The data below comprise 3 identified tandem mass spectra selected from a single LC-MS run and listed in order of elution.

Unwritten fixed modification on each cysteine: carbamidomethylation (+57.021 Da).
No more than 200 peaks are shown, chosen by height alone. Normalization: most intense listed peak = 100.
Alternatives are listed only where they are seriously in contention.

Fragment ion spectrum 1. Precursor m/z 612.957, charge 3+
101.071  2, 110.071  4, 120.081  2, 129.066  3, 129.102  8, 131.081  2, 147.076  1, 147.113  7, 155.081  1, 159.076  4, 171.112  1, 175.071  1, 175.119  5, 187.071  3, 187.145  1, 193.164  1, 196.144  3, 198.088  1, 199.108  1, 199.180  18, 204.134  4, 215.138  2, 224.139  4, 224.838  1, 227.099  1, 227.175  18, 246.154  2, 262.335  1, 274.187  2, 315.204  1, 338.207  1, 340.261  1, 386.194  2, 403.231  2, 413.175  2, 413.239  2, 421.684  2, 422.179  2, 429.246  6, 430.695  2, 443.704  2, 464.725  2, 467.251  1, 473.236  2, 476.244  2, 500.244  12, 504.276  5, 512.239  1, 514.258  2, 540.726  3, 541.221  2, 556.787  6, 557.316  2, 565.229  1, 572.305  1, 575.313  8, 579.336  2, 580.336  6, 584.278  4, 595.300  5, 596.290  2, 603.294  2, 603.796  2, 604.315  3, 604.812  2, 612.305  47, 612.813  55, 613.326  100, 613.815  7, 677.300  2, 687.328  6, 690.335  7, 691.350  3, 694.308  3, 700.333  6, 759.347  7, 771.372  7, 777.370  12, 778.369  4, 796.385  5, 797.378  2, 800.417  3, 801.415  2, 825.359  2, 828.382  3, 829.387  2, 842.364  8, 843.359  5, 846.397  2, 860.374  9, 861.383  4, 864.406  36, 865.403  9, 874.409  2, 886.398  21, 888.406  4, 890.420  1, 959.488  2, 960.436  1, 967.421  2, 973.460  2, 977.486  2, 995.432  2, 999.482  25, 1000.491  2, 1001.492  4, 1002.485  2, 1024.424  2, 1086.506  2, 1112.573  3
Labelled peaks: 159.076 a2, 175.119 y1, 187.071 b2, 274.187 y2, 403.231 y3, 421.684 b8-H2O^2, 422.179 b8-NH3^2, 430.695 b8^2, 504.276 y4, 575.313 y5, 690.335 y6, 777.370 y7, 778.369 y7 iso1, 842.364 b8-H2O, 846.397 y8-H2O, 860.374 b8, 861.383 b8 iso1, 864.406 y8, 865.403 y8 iso1, 874.409 y16-H2O^2, 959.488 y9-H2O, 973.460 b9, 977.486 y9
Leading candidate: ADNKSENTLSSDATEVR
Confidence: 99%
Modifications: none
Elemental formula: C72H121N23O33
Explained intensity: 21%
Protein: Lysine--tRNA ligase (lysS, Q1MBK9)
Order not shown by the fragments: A1-D2, N3-T8
Looks chimeric with: ILIDASHANSGK, charge 2, m/z 613.33; its peaks: 147.113 y1, 204.134 y2, 227.175 b2, 340.261 b3, 476.244 y5, 700.333 y7, 771.372 y8, 886.398 y9, 999.482 y10, 1112.573 y11

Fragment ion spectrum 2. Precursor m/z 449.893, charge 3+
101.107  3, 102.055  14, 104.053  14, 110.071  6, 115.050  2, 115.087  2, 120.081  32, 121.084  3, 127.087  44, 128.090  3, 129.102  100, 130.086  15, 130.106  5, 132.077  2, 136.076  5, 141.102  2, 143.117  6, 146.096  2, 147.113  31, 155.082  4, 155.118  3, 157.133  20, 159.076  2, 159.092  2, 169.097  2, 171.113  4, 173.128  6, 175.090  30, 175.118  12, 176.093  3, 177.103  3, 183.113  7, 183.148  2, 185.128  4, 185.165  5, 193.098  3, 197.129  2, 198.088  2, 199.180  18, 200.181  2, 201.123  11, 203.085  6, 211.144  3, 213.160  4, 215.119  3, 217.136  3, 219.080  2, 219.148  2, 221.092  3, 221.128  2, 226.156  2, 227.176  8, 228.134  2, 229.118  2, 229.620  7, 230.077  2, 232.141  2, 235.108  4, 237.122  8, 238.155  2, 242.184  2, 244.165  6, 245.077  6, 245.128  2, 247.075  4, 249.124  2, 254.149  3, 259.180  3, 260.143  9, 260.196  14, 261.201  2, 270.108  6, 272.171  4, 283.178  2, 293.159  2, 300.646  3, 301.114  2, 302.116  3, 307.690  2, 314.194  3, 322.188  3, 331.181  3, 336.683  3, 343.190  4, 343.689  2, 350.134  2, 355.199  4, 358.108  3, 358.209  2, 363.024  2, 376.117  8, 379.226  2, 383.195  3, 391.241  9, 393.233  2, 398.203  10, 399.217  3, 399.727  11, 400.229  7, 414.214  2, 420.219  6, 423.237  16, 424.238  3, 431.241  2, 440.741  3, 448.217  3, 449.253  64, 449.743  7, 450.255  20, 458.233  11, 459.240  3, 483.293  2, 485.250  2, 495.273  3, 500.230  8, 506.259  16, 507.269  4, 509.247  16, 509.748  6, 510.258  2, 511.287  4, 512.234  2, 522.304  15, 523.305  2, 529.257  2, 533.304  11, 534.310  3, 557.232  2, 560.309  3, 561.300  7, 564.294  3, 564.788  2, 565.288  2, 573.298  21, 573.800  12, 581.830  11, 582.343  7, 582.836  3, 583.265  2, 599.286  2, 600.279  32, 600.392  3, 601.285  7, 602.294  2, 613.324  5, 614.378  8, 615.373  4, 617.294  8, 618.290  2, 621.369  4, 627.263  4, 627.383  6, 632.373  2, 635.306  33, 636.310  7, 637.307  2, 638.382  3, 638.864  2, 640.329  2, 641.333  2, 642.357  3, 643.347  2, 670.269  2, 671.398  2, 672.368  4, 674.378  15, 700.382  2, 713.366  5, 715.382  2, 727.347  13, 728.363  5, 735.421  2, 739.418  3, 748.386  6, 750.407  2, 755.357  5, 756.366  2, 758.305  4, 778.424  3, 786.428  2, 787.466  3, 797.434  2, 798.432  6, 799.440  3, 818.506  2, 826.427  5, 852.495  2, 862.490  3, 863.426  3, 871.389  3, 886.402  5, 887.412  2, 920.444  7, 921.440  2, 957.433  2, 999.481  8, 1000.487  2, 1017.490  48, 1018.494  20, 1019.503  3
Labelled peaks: 101.107 K immonium, 102.055 E immonium, 104.053 M immonium, 129.102 y1-H2O, 130.086 y1-NH3, 130.106 y1-H2O iso1, 147.113 y1, 175.090 a2, 176.093 a2 iso1, 203.085 b2, 242.184 y2-H2O, 260.196 y2, 261.201 y2 iso1, 270.108 internal-PGD, 283.178 internal-KPG, 300.646 b6^2, 331.181 b3, 358.108 internal-EDM-H2O, 376.117 internal-EDM, 383.195 internal-PGDI, 391.241 y3, 398.203 internal-KPGD, 414.214 internal-MKPG, 485.250 b5, 506.259 y4, 509.247 y9^2, 509.748 y9^2 iso1, 512.234 internal-PGDIE, 564.294 y10-H2O^2, 564.788 y10-NH3^2, 565.288 y10-NH3^2 iso1, 573.298 y10^2, 573.800 y10^2 iso1, 583.265 b6-NH3, 600.279 b6, 601.285 b6 iso1, 617.294 y5-H2O, 618.290 y5-NH3, 627.263 internal-PGDIED, 635.306 y5, 636.310 y5 iso1, 713.366 b7, 748.386 y6, 863.426 y7, 920.444 y8, 921.440 y8 iso1, 957.433 b9, 999.481 y9-H2O, 1000.487 y9-H2O iso1, 1017.490 y9, 1018.494 y9 iso1, 1019.503 y9 iso2
Leading candidate: AMKPGDIEDMIK
Confidence: 99%
Modifications: none
Elemental formula: C57H98N14O19S2
Explained intensity: 43%
Order not shown by the fragments: A1-M2
Looks chimeric with: IILLSEGR, charge 2, m/z 450.78; its peaks: 175.118 y1, 227.176 b2, 232.141 y2, 448.217 y4, 561.300 y5, 674.378 y6, 787.466 y7

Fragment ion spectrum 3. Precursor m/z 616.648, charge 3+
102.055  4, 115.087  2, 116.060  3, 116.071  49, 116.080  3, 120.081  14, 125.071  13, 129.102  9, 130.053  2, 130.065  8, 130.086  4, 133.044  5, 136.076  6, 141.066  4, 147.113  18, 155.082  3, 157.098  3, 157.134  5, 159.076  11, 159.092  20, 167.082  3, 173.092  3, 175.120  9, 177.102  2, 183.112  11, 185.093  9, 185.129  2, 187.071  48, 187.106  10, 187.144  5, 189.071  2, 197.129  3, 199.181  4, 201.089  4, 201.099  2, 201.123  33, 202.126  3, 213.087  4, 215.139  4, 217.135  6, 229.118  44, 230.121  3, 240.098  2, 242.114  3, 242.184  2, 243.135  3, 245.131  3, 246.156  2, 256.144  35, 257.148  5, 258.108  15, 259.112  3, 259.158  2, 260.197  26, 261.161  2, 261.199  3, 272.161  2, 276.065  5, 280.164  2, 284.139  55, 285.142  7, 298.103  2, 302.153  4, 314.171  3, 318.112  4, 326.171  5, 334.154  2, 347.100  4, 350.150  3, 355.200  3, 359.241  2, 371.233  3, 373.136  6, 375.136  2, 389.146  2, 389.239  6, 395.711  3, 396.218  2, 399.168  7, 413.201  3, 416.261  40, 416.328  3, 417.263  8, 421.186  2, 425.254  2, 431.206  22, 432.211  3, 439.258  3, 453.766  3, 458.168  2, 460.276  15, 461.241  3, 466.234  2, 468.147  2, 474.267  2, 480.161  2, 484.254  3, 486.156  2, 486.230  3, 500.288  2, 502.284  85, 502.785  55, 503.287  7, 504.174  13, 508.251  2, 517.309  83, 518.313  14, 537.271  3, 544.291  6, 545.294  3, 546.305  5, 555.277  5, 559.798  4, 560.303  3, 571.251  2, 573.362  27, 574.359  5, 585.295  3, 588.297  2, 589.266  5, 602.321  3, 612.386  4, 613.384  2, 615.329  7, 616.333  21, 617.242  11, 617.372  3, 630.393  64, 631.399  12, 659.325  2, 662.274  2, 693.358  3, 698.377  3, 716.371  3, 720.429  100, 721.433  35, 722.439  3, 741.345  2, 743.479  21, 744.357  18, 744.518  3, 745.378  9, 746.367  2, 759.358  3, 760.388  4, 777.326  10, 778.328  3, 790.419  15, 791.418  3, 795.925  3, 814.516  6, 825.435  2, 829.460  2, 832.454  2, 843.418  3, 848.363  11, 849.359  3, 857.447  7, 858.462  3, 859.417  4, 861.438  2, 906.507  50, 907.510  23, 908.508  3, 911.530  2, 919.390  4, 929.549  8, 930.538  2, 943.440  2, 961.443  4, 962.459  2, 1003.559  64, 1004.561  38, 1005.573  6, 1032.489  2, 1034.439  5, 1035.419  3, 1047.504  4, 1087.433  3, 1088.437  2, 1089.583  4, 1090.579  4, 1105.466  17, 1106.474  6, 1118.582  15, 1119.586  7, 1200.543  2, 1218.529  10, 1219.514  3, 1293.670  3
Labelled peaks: 102.055 E immonium, 120.081 F immonium, 133.044 C(cam) immonium, 159.076 a2, 175.120 y1, 187.071 b2, 240.098 b3-H2O, 246.156 y2, 258.108 b3, 259.112 b3 iso1, 259.158 y5^2, 272.161 internal-LTG, 347.100 internal-CDA, 355.200 internal-PSLG, 359.241 y3, 416.261 y4, 417.263 y4 iso1, 500.288 y5-NH3, 517.309 y5, 518.313 y5 iso1, 537.271 b6-H2O, 555.277 b6, 612.386 y6-H2O, 613.384 y6-H2O iso1, 630.393 y6, 631.399 y6 iso1, 741.345 b8-H2O, 743.479 y7, 759.358 b8, 795.925 y15^2, 814.516 y8, 911.530 y9-H2O, 919.390 b9, 929.549 y9, 1034.439 b10, 1087.433 b11-H2O, 1088.437 b11-H2O iso1, 1089.583 y10, 1090.579 y10 iso1, 1105.466 b11, 1106.474 b11 iso1, 1200.543 b12-H2O, 1218.529 b12, 1293.670 y12
Leading candidate: GEAPSLGFCDALLTGLAR
Confidence: 99%
Modifications: only the fixed ones
Elemental formula: C80H130N22O26S
Explained intensity: 26%
Order not shown by the fragments: G1-E2, P4-L6, G7-F8
Looks chimeric with: IDPWFIAELK, charge 2, m/z 616.34; its peaks: 147.113 y1, 229.118 b2, 260.197 y2, 326.171 b3, 389.239 y3, 460.276 y4, 573.362 y5, 720.429 y6, 906.507 y7, 1003.559 y8, 1118.582 y9

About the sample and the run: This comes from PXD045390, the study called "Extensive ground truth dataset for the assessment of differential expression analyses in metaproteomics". Digestion protease: trypsin. Mass spectrometer Orbitrap Exploris 480, fragmentation HCD.